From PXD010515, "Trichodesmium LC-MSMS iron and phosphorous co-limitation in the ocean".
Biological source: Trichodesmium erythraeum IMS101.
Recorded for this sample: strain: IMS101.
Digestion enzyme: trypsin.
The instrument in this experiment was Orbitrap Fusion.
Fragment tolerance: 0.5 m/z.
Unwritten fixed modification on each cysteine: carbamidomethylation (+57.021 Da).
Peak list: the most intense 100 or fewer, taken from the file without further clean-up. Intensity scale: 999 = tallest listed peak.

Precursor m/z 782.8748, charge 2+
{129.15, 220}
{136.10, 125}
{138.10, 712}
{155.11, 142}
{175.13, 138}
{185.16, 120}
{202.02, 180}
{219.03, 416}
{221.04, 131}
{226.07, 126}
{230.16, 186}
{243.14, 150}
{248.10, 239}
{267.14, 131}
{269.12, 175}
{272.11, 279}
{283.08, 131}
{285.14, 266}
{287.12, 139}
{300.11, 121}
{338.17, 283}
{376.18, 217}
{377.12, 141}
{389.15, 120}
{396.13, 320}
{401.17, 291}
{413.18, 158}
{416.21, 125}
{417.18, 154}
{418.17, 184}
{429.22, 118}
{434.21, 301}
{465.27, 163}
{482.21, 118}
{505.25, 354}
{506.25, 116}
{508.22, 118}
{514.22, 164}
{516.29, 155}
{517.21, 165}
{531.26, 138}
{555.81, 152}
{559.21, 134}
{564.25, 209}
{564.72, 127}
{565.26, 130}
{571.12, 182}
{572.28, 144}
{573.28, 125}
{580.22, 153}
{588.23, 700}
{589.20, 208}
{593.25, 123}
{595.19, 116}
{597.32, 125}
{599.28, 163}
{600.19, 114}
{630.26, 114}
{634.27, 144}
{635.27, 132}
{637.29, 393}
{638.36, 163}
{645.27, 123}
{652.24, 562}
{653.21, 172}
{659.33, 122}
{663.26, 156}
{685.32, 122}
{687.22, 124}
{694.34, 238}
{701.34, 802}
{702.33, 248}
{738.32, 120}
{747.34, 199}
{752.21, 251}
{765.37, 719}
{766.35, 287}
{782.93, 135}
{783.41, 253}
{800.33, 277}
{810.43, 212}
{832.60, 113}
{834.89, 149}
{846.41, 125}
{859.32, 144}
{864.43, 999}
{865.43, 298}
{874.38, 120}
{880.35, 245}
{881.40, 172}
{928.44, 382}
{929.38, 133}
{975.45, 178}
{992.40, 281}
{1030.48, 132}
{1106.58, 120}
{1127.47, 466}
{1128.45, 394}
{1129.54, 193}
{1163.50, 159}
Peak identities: 175.13 -> y1, 376.18 -> y3, 505.25 -> y4, 652.24 -> y5, 765.37 -> y6, 928.44 -> y7, 338.17 -> b3, 637.29 -> b6, 800.33 -> b7, 272.11 -> y2-NH3, 634.27 -> y5-H2O, 747.34 -> y6-H2O, 136.10 -> Imm-Y, 506.25 -> y4 M+1, 638.36 -> b6 M+1, 653.21 -> y5 M+1, 766.35 -> y6 M+1, 929.38 -> y7 M+1
Putative peptide: [Gln->pyro-Glu]-QILGNQYIM[Oxidation]ESNR
Confidence: 0.99
Modifications: cyclisation to pyroglutamate on the N-terminus and oxidation on M9
Chemical formula: C66H105N19O23S
Precursor error: -0.1 ppm
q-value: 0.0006
From protein: Phycobilisome linker polypeptide (Tery_0999, Q117E7)
Protein positions: 55-67
Observed mass: 1563.735 Da
Order taken from the database: Q1-L3, G4-Q6, S11-N12